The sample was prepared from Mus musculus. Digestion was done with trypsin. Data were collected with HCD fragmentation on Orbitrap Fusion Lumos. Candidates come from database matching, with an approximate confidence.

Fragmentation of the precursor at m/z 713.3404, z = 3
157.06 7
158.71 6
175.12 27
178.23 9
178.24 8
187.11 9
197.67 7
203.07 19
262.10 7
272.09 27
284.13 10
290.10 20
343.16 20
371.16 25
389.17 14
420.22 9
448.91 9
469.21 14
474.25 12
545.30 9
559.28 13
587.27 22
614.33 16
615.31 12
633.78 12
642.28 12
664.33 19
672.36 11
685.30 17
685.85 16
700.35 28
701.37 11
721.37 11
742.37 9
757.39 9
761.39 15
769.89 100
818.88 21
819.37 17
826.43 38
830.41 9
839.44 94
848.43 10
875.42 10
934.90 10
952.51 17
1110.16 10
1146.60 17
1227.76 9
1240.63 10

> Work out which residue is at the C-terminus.
Arginine, symbol R.

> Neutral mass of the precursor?
The neutral mass is 2136.999 Da, from (m/z − 1.00728) × 3.

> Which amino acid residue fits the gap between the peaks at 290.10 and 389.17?
The gap equals 99.07 and corresponds to valine (V), which has a residue mass of 99.07.

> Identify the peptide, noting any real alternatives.
SDSVLPASHGHLPQAGS[Phospho]LER, very strong

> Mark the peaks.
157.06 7 ?
158.71 6 ?
175.12 27 y1
178.23 9 ?
178.24 8 ?
187.11 9 internal SV
197.67 7 ?
203.07 19 b2
262.10 7 a3
272.09 27 b3-H2O
284.13 10 ?
290.10 20 b3
343.16 20 ?
371.16 25 b4-H2O
389.17 14 b4
420.22 9 y8-H3PO4^2+
448.91 9 ?
469.21 14 y8^2+
474.25 12 ?
545.30 9 y10-H3PO4^2+
559.28 13 ?
587.27 22 internal PASHGH
614.33 16 y6-H3PO4
615.31 12 ?
633.78 12 ?
642.28 12 ?
664.33 19 ?
672.36 11 ?
685.30 17 ?
685.85 16 y13-H3PO4^2+
700.35 28 ?
701.37 11 ?
721.37 11 y14-H3PO4^2+
742.37 9 ?
757.39 9 ?
761.39 15 ?
769.89 100 y15-H3PO4^2+
818.88 21 y15^2+
819.37 17 ?
826.43 38 y16-H3PO4^2+
830.41 9 ?
839.44 94 y8-H3PO4
848.43 10 ?
875.42 10 y16^2+
934.90 10 ?
952.51 17 ?
1110.16 10 ?
1146.60 17 y11-H3PO4
1227.76 9 ?
1240.63 10 ?

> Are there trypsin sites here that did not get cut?
No missed sites.

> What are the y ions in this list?
y1, y8, y15 and y16.

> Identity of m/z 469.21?
m/z 469.21: y8^2+, the last 8 residues (PQAGSLER), charge 2+.